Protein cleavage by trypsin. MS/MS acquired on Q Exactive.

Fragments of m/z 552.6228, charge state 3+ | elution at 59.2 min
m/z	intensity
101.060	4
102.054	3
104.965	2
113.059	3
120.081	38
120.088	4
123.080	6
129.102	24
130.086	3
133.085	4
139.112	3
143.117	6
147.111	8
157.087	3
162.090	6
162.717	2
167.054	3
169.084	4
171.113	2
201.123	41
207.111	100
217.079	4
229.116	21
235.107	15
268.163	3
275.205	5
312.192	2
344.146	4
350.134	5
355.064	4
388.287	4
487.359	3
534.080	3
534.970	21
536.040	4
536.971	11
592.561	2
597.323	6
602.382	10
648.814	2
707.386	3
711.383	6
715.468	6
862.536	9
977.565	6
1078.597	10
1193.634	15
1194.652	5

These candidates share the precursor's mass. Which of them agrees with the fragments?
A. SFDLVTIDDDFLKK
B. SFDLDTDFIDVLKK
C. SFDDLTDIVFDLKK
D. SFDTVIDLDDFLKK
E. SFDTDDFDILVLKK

Candidate B: SFDLDTDFIDVLKK. Matched b and y ions per candidate: 8 for A, 14 for B, 9 for C, 6 for D and 7 for E.

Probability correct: 99%
Peaks accounted for: 120.081 [Imm-F], 129.102 [y1-H2O], 130.086 [y1-NH3], 147.111 [y1], 201.123 [internal DL-CO], 207.111 [a2], 217.079 [internal DT], 229.116 [internal DL], 235.107 [b2], 275.205 [y2], 344.146 [internal DLD], 350.134 [b3], 388.287 [y3], 487.359 [y4], 597.323 [y10++], 602.382 [y5], 711.383 [y12++], 715.468 [y6], 862.536 [y7], 977.565 [y8], 1078.597 [y9], 1193.634 [y10]